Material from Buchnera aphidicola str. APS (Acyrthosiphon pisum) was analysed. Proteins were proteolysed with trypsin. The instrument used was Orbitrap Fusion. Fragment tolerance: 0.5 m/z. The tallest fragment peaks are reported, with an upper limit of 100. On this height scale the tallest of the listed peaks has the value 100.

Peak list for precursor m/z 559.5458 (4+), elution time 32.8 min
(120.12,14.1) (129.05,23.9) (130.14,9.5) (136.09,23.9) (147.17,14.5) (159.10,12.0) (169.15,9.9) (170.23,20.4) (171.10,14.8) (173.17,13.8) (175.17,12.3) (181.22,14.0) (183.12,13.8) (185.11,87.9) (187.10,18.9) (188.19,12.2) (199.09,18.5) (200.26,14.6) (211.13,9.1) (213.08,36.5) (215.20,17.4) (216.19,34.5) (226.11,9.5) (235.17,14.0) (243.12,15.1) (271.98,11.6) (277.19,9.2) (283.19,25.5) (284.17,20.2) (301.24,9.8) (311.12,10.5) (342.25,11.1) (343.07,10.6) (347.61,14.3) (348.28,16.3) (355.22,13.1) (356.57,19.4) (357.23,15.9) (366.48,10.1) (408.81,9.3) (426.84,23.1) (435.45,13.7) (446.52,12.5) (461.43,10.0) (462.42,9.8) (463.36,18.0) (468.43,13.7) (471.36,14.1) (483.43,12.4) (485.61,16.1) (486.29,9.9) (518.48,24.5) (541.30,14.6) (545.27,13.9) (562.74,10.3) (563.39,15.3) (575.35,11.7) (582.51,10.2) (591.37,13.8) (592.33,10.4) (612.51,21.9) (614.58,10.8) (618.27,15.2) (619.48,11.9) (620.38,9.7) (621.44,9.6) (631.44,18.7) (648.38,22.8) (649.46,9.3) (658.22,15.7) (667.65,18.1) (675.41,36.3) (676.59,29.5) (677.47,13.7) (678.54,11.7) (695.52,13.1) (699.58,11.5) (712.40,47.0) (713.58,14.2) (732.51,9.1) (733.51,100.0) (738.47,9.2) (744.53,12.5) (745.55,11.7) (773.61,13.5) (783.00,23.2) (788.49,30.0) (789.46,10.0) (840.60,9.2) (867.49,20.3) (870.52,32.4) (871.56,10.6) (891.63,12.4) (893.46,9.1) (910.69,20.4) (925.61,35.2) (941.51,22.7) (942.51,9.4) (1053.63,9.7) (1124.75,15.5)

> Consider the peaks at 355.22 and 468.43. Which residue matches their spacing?
The gap amounts to 113.21; the matching residue is leucine or isoleucine (L/I) at residue mass 113.08.

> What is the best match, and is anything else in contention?
TNIPHIYAIGDVAGTPM[Oxidation]LAHK, 0.99

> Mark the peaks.
136.09 = immonium Y, 147.17 = y1, 199.09 = b2-17, 216.19 = b2, 301.24 = a3, 355.22 = y3, 468.43 = y4, 563.39 = b5, 712.40 = y6, 713.58 = y6 13C, 870.52 = y8, 871.56 = y8 13C, 941.51 = y9, 942.51 = y9 13C

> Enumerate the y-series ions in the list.
y1, y3, y4, y6, y8 and y9.

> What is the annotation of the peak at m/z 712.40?
m/z 712.40 corresponds to y6, i.e. the last 6 residues (PMLAHK), charge 1+.

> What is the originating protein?
Dihydrolipoyl dehydrogenase (lpdA, P57303), residues 303 to 323.

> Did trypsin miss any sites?
Zero missed sites.